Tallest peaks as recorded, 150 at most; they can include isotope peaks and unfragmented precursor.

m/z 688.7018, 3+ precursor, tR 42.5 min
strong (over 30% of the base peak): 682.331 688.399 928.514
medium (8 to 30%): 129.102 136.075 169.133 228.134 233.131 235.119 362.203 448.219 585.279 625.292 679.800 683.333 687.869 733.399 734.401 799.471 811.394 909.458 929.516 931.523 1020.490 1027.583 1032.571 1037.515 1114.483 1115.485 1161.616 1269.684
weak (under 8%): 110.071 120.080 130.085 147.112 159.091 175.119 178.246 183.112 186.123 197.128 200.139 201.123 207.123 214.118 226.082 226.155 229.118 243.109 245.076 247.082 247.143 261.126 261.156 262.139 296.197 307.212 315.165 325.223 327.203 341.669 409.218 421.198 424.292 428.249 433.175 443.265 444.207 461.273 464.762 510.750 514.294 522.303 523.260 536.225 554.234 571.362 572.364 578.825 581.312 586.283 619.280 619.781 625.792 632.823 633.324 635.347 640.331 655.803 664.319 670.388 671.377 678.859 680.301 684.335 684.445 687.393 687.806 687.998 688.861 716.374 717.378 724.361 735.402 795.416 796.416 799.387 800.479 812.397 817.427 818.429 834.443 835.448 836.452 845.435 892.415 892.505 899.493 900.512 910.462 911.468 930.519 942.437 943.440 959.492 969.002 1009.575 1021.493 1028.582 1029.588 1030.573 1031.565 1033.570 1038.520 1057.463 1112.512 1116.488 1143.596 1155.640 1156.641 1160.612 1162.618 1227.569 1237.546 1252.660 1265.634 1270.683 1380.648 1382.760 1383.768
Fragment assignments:
110.071  imm. H
120.080  imm. F
129.102  y1-H2O
130.085  y1-NH3
147.112  y1
159.091  imm. W
169.133  int(PV-CO)
197.128  int(PV)
200.139  int(VQ-CO)
201.123  int(LD-CO)
207.123  int(PH-CO)
226.155  b2
228.134  int(VQ)
229.118  int(LD)
235.119  int(PH)
243.109  int(QN)
245.076  int(DE)
247.143  int(VF)
262.139  y2
296.197  int(PVV)
307.212  b3-H2O
325.223  b3
341.669  y5²⁺
421.198  int(PHW)
424.292  b4
443.265  int(PVVF)
448.219  y3
464.762  b8²⁺
510.750  y8-NH3²⁺
514.294  b9²⁺
536.225  int(PHWD)
571.362  b5
572.364  b5+i
585.279  y4
586.283  y4+i
635.347  b11²⁺
664.319  y5-H2O
671.377  int(PVVFLD)
682.331  y5
683.333  y5+i
684.335  y5+2i
684.445  b6
795.416  y6
796.416  y6+i
799.471  b7
800.479  b7+i
909.458  y7
910.462  y7+i
911.468  y7+2i
928.514  b8
929.516  b8+i
930.519  b8+2i
959.492  b16²⁺
1009.575  b9-H2O
1020.490  y8-NH3
1021.493  y8-NH3+i
1027.583  b9
1028.582  b9+i
1029.588  b9+2i
1037.515  y8
1038.520  y8+i
1155.640  b10
1156.641  b10+i
1252.660  b11-NH3
1265.634  y10
1269.684  b11
1270.683  b11+i
1380.648  y11
1382.760  b12
1383.768  b12+i
Best hit: KPVVFLDEVQNIPHWDK
Match probability: 0.99
Molecular formula: C97H146N24O26
Monoisotopic mass: 2063.0840 Da
Mass error: -0.2 ppm
Matched intensity: 52%
Protein: ATPase (PIOMA14_I_1437, A0A0S3UKA3)
Protein's organism: Prevotella intermedia
Measured neutral mass: 2063.084 Da
Order taken from the database: K1-P2

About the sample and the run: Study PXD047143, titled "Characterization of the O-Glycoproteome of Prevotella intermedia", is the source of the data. Sample from Prevotella intermedia ATCC 25611 = DSM 20706. Sample conditions: strain: ATCC 25611. Digestion enzyme: trypsin. Acquisition instrument: Orbitrap Fusion Lumos.